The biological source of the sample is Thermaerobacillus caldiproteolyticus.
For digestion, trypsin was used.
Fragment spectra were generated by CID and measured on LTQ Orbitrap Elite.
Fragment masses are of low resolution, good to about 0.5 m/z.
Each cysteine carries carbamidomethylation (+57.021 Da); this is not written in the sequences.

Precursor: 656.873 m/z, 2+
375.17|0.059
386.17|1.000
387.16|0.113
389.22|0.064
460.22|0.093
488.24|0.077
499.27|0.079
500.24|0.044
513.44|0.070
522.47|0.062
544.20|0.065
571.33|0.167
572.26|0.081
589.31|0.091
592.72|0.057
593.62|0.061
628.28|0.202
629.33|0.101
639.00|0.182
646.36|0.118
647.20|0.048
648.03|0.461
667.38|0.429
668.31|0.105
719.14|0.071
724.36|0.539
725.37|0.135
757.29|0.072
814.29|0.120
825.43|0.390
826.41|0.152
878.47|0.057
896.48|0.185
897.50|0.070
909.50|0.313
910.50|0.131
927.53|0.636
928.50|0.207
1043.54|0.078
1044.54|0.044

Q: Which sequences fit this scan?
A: LGVFATGPAIPNR
ID confidence: 0.99
Other contenders: none in contention

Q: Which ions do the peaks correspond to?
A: [(386.17, "y3"), (927.53, "b10"), (724.36, "y7"), (648.03, "p-H2O^2"), (667.38, "y6"), (825.43, "y8"), (909.50, "b10-H2O"), (928.50, "b10 iso1"), (628.28, "b7-H2O"), (896.48, "y9"), (571.33, "b6-H2O"), (826.41, "y8 iso1"), (910.50, "b10-H2O iso1"), (814.29, "b9"), (646.36, "b7"), (387.16, "y3 iso1"), (668.31, "y6 iso1"), (629.33, "b7-H2O iso1"), (460.22, "a5"), (589.31, "b6"), (572.26, "b6-H2O iso1"), (499.27, "y4"), (1043.54, "y10"), (488.24, "b5"), (897.50, "y9 iso1"), (389.22, "a4"), (522.47, "y10^2"), (878.47, "y9-H2O"), (647.20, "b7 iso1"), (1044.54, "y10 iso1")]